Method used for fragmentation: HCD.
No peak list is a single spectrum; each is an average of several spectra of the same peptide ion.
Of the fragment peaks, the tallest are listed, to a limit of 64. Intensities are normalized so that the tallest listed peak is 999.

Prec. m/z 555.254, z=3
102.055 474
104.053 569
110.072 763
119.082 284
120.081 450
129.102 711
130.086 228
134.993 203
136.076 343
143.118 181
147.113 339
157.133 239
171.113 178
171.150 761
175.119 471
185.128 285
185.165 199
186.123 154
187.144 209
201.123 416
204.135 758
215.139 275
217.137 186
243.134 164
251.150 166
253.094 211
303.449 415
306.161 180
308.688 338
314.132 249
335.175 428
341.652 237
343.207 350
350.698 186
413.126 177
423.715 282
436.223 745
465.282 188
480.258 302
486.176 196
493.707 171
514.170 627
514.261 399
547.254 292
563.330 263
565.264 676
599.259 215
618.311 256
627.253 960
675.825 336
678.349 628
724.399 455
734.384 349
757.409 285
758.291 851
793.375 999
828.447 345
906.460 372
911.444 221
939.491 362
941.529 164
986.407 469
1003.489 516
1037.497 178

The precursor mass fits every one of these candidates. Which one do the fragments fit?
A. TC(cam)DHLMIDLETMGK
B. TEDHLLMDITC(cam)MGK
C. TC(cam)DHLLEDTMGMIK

A, sequence TC(cam)DHLMIDLETMGK. Count of matched b and y ions: 15 for A, 3 for B and 5 for C.

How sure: secure, 99%
Interpreted peaks:
147.113: y1
204.135: y2
335.175: y3
436.223: y4
565.264: y5
678.349: y6
793.375: y7
906.460: y8
1037.497: y9
514.170: b4
627.253: b5
314.132: b5 2+
758.291: b6
986.407: b8
493.707: b8 2+
129.102: y1-H2O
130.086: y1-NH3
186.123: y2-H2O
547.254: y5-H2O
486.176: a4
599.259: a5
215.139: int(LE-CO)
243.134: int(LE)
251.150: int(HL)
253.094: int(DH)
413.126: int(C(cam)DH)
102.055: imm(E)
104.053: imm(M)
110.072: imm(H)